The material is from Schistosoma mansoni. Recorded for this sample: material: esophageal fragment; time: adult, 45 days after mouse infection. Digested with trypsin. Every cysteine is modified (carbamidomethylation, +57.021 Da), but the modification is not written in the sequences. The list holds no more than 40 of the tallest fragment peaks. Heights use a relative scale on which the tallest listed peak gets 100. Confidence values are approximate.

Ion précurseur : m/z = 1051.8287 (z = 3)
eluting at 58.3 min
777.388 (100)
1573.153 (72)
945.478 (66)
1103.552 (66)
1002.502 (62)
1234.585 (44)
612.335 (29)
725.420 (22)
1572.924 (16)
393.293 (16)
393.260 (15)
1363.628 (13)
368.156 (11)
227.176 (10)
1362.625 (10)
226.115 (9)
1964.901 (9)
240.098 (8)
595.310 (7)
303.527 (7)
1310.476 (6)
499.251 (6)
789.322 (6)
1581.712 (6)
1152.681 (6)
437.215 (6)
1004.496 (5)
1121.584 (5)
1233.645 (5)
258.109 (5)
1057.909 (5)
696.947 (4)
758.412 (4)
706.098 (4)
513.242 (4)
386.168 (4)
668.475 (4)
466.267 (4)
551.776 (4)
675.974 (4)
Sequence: ILEQQLPQSSM[Oxidation]GANNYEMTGPAPGSVFDR [90%]
Elemental formula: C134H209N37O47S2; Share of listed intensity explained: 67%; Bond coverage: 10 of 28; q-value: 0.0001; Source protein: PDZ domain-containing protein (G4V896); Location: 146-174; Species: Schistosoma mansoni
Fragment matches: y7 = 777.388, y9 = 945.478, y11 = 1103.552, y10 = 1002.502, y12 = 1234.585, b5 = 612.335, b6 = 725.420, y13 = 1363.628, int(EQQ-H2O) = 368.156, b2 = 227.176, int(EQ-H2O) = 240.098, b5-NH3 = 595.310, int(LEQQ) = 499.251, y3 = 437.215, int(EQ) = 258.109, int(EQQ) = 386.168, b4-H2O = 466.267